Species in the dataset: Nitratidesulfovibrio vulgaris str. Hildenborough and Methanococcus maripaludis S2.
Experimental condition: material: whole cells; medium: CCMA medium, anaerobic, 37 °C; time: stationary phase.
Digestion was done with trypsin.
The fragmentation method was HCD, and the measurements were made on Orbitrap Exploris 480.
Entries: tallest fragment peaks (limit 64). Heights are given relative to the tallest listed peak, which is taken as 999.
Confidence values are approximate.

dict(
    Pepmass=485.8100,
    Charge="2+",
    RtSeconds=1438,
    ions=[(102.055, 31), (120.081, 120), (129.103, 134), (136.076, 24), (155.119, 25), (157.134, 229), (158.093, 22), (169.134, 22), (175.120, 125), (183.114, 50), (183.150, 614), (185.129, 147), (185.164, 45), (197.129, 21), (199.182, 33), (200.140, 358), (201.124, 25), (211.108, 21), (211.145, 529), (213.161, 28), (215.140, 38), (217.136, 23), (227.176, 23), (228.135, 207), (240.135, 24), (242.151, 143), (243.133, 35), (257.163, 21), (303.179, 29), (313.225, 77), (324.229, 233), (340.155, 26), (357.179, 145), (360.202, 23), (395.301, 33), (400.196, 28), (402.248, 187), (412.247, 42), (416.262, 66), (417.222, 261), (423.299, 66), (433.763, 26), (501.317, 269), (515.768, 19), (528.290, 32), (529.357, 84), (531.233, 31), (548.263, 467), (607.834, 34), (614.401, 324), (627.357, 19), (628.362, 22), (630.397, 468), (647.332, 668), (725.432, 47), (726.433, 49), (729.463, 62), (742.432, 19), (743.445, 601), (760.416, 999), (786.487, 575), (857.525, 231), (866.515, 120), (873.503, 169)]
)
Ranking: {"LAGVTLIQR": "very strong"}
Modified residues: none | Formula: C43H79N13O12 | Calculated mass: 969.5971 Da | Precursor error: +8.6 ppm | Matched intensity: 22% | Backbone bonds with an ion: 7 of 8 | Protein match: Cytidine 5'monophosphate N-acetylneuraminic acid synthetase, putative/polysaccharide biosynthesis protein (DVU_0351, Q72F63) | Species: Nitratidesulfovibrio vulgaris | Measured neutral mass: 969.605 Da | Order taken from the database: T5-L6
Fragment matches: 157.134 (a2); 158.093 (y1-NH3); 175.120 (y1); 185.129 (b2); 242.151 (b3); 303.179 (y2); 416.262 (y3); 630.397 (y5); 729.463 (y6); 786.487 (y7); 857.525 (y8)
Likely co-fragmented peptide: NLEIVGAVR, charge 2, m/z 485.79; its peaks: 228.135 (b2); 357.179 (b3); 402.248 (y4); 501.317 (y5); 614.401 (y6); 743.445 (y7)